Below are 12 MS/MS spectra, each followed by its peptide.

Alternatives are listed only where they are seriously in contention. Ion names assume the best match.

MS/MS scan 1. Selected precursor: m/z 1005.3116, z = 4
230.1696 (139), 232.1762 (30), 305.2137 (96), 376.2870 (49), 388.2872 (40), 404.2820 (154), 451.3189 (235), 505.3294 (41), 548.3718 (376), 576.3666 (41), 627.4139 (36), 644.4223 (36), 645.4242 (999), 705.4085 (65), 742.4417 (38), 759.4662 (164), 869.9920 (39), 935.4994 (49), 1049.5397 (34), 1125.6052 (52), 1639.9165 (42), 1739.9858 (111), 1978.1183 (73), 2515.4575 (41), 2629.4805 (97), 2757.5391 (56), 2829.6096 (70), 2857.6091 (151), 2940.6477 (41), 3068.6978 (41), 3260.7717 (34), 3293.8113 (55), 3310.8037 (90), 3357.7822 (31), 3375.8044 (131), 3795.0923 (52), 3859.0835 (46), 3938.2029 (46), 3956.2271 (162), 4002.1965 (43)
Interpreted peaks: 451.3189 [y1 +K[+304.2071]], 548.3718 [y2 +P], 645.4242 [y3 +P], 759.4662 [y4 +N], 404.2820 [b1 +[+304.2071]-V], 505.3294 [b2 +T], 576.3666 [b3 +A], 705.4085 [b4 +E], 935.4994 [b6 +TE], 1049.5397 [b7 +N], 1639.9165 [b10 +GK[+304.2071]T], 869.9920 [b11++ +V], 2629.4805 [b16], 2757.5391 [b17 +Q], 627.4139 [y3-H2O], 742.4417 [y4-NH3], 376.2870 [a1], 305.2137 [whole tag]
Interpretation: [+304.2071]-VTAETENGK[+304.2071]TVTIK[+304.2071]EDQVM[+15.9949]QQNPPK[+304.2071]
Conf.: 99%

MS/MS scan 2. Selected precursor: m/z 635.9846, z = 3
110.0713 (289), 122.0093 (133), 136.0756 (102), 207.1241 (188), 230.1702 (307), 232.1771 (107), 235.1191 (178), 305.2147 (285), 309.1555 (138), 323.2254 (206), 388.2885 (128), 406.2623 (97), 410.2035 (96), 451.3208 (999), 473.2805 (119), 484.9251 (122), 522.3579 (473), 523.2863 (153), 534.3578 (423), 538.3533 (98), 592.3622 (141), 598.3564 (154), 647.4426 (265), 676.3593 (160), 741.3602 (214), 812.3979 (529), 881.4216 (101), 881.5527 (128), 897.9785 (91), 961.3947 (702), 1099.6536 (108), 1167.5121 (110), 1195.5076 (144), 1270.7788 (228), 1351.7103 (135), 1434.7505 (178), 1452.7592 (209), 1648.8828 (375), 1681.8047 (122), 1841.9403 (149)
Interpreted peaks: 451.3208 [y1 +K[+304.2071]], 598.3564 [y2 +M[+15.9949]], 473.2805 [y5++ +PHL], 406.2623 [b1 +[+304.2071]-T], 592.3622 [b3 +VS], 741.3602 [b4 +C[+45.9877]], 812.3979 [b5 +A], 961.3947 [b6 +C[+45.9877]], 1195.5076 [b8 +PH], 534.3578 [y2-CH4SO], 647.4426 [y3-CH4SO], 881.5527 [y5-CH4SO], 1167.5121 [a8], 110.0713 [immonium H], 305.2147 [whole tag]
Interpretation: [+304.2071]-TVSC[+45.9877]AC[+45.9877]PHLM[+15.9949]K[+304.2071]
Conf.: 90%

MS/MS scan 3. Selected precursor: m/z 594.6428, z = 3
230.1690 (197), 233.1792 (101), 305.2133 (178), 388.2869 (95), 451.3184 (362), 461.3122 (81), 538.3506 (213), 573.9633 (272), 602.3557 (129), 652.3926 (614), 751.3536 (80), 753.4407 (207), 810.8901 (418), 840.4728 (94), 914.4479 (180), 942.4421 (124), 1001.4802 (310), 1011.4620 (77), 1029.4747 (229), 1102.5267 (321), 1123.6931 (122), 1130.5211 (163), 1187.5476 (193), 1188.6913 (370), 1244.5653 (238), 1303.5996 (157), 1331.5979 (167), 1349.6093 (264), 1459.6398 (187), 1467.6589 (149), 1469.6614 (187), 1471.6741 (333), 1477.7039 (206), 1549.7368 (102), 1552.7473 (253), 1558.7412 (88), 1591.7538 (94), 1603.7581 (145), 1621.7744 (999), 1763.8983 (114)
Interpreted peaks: 451.3184 [y1 +K[+304.2071]], 538.3506 [y2 +S], 652.3926 [y4 +GG], 753.4407 [y5 +T], 840.4728 [y6 +S], 461.3122 [b1 +[+304.2071]-R], 942.4421 [b6], 1029.4747 [b7 +S], 1130.5211 [b8 +T], 1187.5476 [b9 +G], 1244.5653 [b10 +G], 1331.5979 [b11 +S], 1303.5996 [y11-H2O], 602.3557 [b3-NH3], 751.3536 [b4-NH3], 1011.4620 [b7-H2O], 914.4479 [a6], 1001.4802 [a7], 1102.5267 [a8], 305.2133 [whole tag]
Interpretation: [+304.2071]-RASC[+45.9877]SSSTGGSK[+304.2071]
Conf.: 90%

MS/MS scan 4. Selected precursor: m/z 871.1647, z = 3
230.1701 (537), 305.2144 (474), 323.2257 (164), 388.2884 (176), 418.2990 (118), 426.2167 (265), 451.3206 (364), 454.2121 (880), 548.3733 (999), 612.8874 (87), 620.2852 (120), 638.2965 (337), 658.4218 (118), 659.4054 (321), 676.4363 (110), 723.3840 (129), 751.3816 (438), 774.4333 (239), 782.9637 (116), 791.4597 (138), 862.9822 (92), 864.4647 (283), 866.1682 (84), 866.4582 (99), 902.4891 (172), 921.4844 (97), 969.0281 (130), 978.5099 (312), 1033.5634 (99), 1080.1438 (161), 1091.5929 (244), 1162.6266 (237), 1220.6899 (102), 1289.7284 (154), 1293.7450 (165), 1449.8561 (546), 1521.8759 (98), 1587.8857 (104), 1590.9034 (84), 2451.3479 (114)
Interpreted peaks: 451.3206 [y1 +K[+304.2071]], 548.3733 [y2 +P], 676.4363 [y3 +Q], 791.4597 [y4 +D], 1449.8561 [y7 +PEK[+304.2071]], 454.2121 [b1 +[+304.2071]-C[+45.9877]], 638.2965 [b3 +PS], 751.3816 [b4 +I], 864.4647 [b5 +L], 921.4844 [b6 +G], 978.5099 [b7 +G], 1091.5929 [b8 +L], 1162.6266 [b9 +A], 658.4218 [y3-H2O], 659.4054 [y3-NH3], 774.4333 [y4-NH3], 620.2852 [b3-H2O], 426.2167 [a1], 723.3840 [a4], 902.4891 [int. PEK[+304.2071]DQ], 305.2144 [whole tag]
Interpretation: [+304.2071]-C[+45.9877]PSILGGLAPEK[+304.2071]DQPK[+304.2071]
Conf.: 90%

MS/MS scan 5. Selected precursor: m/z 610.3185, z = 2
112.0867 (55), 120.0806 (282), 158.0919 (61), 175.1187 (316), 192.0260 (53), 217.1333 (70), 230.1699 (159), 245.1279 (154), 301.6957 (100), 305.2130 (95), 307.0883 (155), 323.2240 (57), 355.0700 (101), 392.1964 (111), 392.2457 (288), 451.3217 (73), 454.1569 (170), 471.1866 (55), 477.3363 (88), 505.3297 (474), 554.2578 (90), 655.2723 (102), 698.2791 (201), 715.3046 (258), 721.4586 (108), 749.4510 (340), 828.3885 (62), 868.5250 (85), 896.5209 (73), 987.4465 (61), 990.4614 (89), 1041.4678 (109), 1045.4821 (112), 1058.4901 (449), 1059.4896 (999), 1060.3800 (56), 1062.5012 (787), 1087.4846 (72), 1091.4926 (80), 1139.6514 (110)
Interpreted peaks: 175.1187 [y1 +R], 471.1866 [y3 +FC[+45.9877]], 715.3046 [y5 +PF], 828.3885 [y6 +L], 392.2457 [b1 +[+304.2071]-S], 505.3297 [b2 +L], 749.4510 [b4 +PF], 896.5209 [b5 +F], 158.0919 [y1-NH3], 307.0883 [y2-NH3], 454.1569 [y3-NH3], 698.2791 [y5-NH3], 477.3363 [a2], 721.4586 [a4], 868.5250 [a5], 392.1964 [int. PFF], 112.0867 [immonium R-NH3], 120.0806 [immonium F], 305.2130 [whole tag]
Interpretation: [+304.2071]-SLPFFC[+45.9877]R
Conf.: 90%

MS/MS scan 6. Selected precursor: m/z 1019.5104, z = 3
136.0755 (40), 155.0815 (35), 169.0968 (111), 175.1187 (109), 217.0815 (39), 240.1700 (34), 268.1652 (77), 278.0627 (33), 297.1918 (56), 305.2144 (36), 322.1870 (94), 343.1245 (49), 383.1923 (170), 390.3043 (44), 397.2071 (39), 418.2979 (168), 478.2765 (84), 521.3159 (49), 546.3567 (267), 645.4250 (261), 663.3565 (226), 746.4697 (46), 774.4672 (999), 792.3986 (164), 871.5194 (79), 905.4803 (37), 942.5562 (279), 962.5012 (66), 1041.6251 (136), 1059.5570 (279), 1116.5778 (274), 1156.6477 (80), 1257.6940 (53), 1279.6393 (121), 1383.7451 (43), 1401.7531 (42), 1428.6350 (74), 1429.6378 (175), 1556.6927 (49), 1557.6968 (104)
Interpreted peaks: 175.1187 [y1 +R], 322.1870 [y2 +F], 478.2765 [y4 +GV], 663.3565 [y6 +GQ], 792.3986 [y7 +E], 905.4803 [y8 +I], 962.5012 [y9 +G], 1059.5570 [y10 +P], 1116.5778 [y11 +G], 1279.6393 [y12 +Y], 1428.6350 [y13 +C[+45.9877]], 1556.6927 [y14 +Q], 418.2979 [b1 +[+304.2071]-L], 546.3567 [b2 +Q], 645.4250 [b3 +V], 774.4672 [b4 +E], 871.5194 [b5 +P], 942.5562 [b6 +A], 1041.6251 [b7 +V], 1156.6477 [b8 +D], 1257.6940 [b9 +T], 1401.7531 [b11 +SG], 1383.7451 [b11-H2O], 390.3043 [a1], 746.4697 [a4], 155.0815 [int. GP], 169.0968 [int. PA], 217.0815 [int. DT], 268.1652 [int. PAV], 278.0627 [int. QC[+45.9877]], 383.1923 [int. PAVD], 397.2071 [int. VEPA], 136.0755 [immonium Y], 305.2144 [whole tag]
Interpretation: [+304.2071]-LQVEPAVDTSGVQC[+45.9877]YGPGIEGQGVFR
Conf.: 90%

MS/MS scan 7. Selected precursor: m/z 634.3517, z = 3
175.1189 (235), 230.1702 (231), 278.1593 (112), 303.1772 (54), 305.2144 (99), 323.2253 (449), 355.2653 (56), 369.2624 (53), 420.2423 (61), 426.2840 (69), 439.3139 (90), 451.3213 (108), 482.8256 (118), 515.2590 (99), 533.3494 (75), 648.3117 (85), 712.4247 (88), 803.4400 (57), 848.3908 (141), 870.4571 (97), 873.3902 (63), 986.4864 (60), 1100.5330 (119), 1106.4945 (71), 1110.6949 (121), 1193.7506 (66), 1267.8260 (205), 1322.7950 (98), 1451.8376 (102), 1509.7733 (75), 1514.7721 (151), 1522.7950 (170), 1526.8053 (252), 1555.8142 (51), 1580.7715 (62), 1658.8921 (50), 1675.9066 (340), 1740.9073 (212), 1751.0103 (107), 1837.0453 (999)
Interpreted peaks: 175.1189 [y1 +R], 303.1772 [y2 +Q], 369.2624 [b1++ +[+304.2071]-K[+304.2071]], 426.2840 [b2++ +N], 482.8256 [b3++ +L], 533.3494 [b4++ +T], 1193.7506 [b5 +Q], 1322.7950 [b6 +E], 1451.8376 [b7 +E], 515.2590 [y4-CH4SO], 986.4864 [y8-CH4SO], 1100.5330 [y9-CH4SO], 305.2144 [whole tag]
Interpretation: [+304.2071]-K[+304.2071]NLTQEEM[+15.9949]QR
Conf.: 99%

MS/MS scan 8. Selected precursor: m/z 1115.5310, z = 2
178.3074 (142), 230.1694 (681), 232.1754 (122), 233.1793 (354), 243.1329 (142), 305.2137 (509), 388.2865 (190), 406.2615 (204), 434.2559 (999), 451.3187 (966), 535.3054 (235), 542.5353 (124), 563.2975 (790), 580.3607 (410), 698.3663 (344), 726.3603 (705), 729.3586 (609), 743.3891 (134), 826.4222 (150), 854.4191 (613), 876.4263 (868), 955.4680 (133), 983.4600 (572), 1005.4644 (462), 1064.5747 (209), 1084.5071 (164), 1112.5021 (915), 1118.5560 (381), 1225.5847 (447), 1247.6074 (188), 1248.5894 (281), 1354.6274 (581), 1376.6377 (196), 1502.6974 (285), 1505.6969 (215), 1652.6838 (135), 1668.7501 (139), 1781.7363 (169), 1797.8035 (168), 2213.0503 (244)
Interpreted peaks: 451.3187 [y1 +K[+304.2071]], 580.3607 [y2 +E], 729.3586 [y3 +C[+45.9877]], 876.4263 [y4 +F], 1005.4644 [y5 +E], 1118.5560 [y6 +L], 1376.6377 [y8 +EE], 434.2559 [b1 +[+304.2071]-E], 563.2975 [b2 +E], 726.3603 [b3 +Y], 854.4191 [b4 +Q], 983.4600 [b5 +E], 1112.5021 [b6 +E], 1225.5847 [b7 +L], 1354.6274 [b8 +E], 406.2615 [a1], 535.3054 [a2], 698.3663 [a3], 826.4222 [a4], 955.4680 [a5], 1084.5071 [a6], 243.1329 [int. EL], 305.2137 [whole tag]
Interpretation: [+304.2071]-EEYQEELEFC[+45.9877]EK[+304.2071]
Conf.: 90%

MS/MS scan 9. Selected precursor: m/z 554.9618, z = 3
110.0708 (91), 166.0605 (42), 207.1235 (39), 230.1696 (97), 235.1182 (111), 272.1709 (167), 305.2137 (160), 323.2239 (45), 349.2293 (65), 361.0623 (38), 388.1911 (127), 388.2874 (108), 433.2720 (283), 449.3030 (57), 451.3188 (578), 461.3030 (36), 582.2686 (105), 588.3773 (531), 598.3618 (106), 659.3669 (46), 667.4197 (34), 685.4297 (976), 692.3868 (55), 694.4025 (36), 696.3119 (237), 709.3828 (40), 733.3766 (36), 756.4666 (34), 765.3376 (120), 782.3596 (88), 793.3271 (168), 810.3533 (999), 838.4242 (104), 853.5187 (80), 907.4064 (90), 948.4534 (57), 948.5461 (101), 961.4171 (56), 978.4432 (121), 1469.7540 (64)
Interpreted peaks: 451.3188 [y1 +K[+304.2071]], 588.3773 [y2 +H], 685.4297 [y3 +P], 756.4666 [y4 +A], 853.5187 [y5 +P], 433.2720 [b1 +[+304.2071]-Q], 582.2686 [b2 +C[+45.9877]], 696.3119 [b3 +N], 810.3533 [b4 +N], 907.4064 [b5 +P], 978.4432 [b6 +A], 667.4197 [y3-H2O], 793.3271 [b4-NH3], 961.4171 [b6-NH3], 782.3596 [a4], 207.1235 [int. PH-CO], 235.1182 [int. PH], 110.0708 [immonium H], 305.2137 [whole tag]
Interpretation: [+304.2071]-QC[+45.9877]NNPAPHK[+304.2071]
Conf.: 90%

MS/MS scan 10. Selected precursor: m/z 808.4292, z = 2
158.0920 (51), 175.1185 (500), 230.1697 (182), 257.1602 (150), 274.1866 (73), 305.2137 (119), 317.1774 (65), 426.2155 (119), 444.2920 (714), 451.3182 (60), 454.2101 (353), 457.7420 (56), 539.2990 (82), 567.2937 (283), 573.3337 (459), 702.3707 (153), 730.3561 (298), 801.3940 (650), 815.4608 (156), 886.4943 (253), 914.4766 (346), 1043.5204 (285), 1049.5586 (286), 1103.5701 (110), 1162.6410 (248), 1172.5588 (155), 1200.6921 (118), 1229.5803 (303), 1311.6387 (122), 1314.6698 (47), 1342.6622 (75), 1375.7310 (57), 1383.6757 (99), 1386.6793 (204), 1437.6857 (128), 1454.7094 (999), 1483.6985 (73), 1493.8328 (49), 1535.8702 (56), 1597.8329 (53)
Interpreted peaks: 175.1185 [y1 +R], 274.1866 [y2 +V], 444.2920 [y4 +GI], 573.3337 [y5 +E], 702.3707 [y6 +E], 815.4608 [y7 +L], 886.4943 [y8 +A], 1049.5586 [y9 +Y], 1162.6410 [y10 +L], 454.2101 [b1 +[+304.2071]-C[+45.9877]], 567.2937 [b2 +L], 730.3561 [b3 +Y], 801.3940 [b4 +A], 914.4766 [b5 +L], 1043.5204 [b6 +E], 1172.5588 [b7 +E], 1229.5803 [b8 +G], 1342.6622 [b9 +I], 158.0920 [y1-NH3], 257.1602 [y2-NH3], 426.2155 [a1], 539.2990 [a2], 1314.6698 [a9], 305.2137 [whole tag]
Interpretation: [+304.2071]-C[+45.9877]LYALEEGIVR
Conf.: 90%

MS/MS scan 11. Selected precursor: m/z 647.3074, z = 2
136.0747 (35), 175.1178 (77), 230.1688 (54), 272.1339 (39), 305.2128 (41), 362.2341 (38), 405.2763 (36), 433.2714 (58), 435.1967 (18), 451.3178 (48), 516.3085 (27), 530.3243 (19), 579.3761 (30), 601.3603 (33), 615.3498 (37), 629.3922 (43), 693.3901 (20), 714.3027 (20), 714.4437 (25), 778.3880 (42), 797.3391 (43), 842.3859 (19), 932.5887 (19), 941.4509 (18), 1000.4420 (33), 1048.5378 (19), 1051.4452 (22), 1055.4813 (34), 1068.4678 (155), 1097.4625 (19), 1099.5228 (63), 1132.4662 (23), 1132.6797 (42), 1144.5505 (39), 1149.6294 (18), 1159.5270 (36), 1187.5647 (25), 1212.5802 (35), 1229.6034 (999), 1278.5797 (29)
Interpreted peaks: 175.1178 [y1 +R], 714.3027 [y5], 433.2714 [b1 +[+304.2071]-Q], 693.3901 [b3 +M[+15.9949]L], 842.3859 [b4 +C[+45.9877]], 272.1339 [y2-NH3], 435.1967 [y3-NH3], 797.3391 [y6-CH4SO], 516.3085 [b2-CH4SO], 629.3922 [b3-CH4SO], 778.3880 [b4-CH4SO], 941.4509 [b5-CH4SO], 405.2763 [a1], 136.0747 [immonium Y], 305.2128 [whole tag]
Interpretation: [+304.2071]-QM[+15.9949]LC[+45.9877]YNR
Conf.: 90%

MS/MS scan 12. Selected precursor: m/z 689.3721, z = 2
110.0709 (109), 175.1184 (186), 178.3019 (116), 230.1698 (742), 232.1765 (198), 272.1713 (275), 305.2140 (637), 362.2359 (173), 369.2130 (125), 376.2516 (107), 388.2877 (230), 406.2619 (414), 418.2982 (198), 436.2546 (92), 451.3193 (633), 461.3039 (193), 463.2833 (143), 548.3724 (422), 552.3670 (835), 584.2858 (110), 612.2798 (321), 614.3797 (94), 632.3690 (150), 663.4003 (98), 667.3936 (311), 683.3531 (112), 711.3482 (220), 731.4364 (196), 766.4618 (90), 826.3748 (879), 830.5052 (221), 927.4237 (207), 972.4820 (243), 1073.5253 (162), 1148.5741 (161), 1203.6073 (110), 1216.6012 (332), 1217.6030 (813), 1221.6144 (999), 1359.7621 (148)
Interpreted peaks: 451.3193 [y1 +K[+304.2071]], 552.3670 [y2 +T], 667.3936 [y3 +D], 766.4618 [y4 +V], 972.4820 [y6 +GC[+45.9877]], 406.2619 [b1 +[+304.2071]-T], 463.2833 [b2 +G], 612.2798 [b3 +C[+45.9877]], 711.3482 [b4 +V], 826.3748 [b5 +D], 927.4237 [b6 +T], 584.2858 [a3], 683.3531 [a4], 305.2140 [whole tag]
Interpretation: [+304.2071]-TGC[+45.9877]VDTK[+304.2071]
Conf.: 90%

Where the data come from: Sample species: Mus musculus. The peptides come from proteins digested with trypsin. What were the spectra measured on? Orbitrap Fusion Lumos.